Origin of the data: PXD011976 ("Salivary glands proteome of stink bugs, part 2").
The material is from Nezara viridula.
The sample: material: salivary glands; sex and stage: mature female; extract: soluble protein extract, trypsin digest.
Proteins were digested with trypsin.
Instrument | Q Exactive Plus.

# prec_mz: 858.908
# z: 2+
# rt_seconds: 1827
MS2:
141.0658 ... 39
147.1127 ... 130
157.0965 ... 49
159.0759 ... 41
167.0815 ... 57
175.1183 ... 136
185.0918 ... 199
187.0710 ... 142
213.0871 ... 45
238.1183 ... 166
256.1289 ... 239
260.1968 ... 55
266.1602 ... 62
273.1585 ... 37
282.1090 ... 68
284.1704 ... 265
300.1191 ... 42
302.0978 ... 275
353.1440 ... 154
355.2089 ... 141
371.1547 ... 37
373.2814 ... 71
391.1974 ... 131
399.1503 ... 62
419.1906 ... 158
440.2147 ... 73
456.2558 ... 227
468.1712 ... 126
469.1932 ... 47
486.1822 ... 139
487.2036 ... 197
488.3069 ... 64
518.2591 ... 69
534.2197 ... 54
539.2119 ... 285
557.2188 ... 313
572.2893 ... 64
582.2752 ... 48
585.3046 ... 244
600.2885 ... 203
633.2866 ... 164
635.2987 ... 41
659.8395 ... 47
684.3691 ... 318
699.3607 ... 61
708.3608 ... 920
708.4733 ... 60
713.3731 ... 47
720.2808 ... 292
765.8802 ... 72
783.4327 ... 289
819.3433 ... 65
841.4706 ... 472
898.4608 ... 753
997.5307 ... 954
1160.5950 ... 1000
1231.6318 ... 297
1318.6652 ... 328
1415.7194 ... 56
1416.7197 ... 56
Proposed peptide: ADDPSAYVDVVETAHK (very high)
PTMs: none
Elemental formula: C74H113N19O28
Share of listed intensity explained: 83%
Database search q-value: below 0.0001
Taxon: Nezara viridula
Order not fixed by the main ion series: A1-D2
Ion assignments: {"y1 +K": 147.1127, "y2 +H": 284.1704, "y3 +A": 355.2089, "y4 +T": 456.2558, "y5 +E": 585.3046, "y6 +V": 684.3691, "y7 +V": 783.4327, "y8 +D": 898.4608, "y9 +V": 997.5307, "y10 +Y": 1160.5950, "y11 +A": 1231.6318, "y12 +S": 1318.6652, "y12 2+": 659.8395, "y13 +P": 1415.7194, "y13 2+": 708.3608, "y14 2+ +D": 765.8802, "b2 +AD": 187.0710, "b3 +D": 302.0978, "b4 +P": 399.1503, "b5 +S": 486.1822, "b6 +A": 557.2188, "b7 +Y": 720.2808, "b8 +V": 819.3433, "y2-H2O": 266.1602, "y10-NH3 2+": 572.2893, "y13-H2O 2+": 699.3607, "b5-H2O": 468.1712, "b6-H2O": 539.2119, "a2": 159.0759, "a4": 371.1547, "int(PS-CO)": 157.0965, "int(PS-H2O)": 167.0815, "int(PS)": 185.0918, "int(DP)": 213.0871, "int(PSA-H2O)": 238.1183, "int(PSA)": 256.1289, "int(DPS-H2O)": 282.1090, "int(DPS)": 300.1191, "int(PSAY)": 419.1906, "int(PSAYV)": 518.2591, "int(PSAYVD)": 633.2866, "y13 iso1": 1416.7197}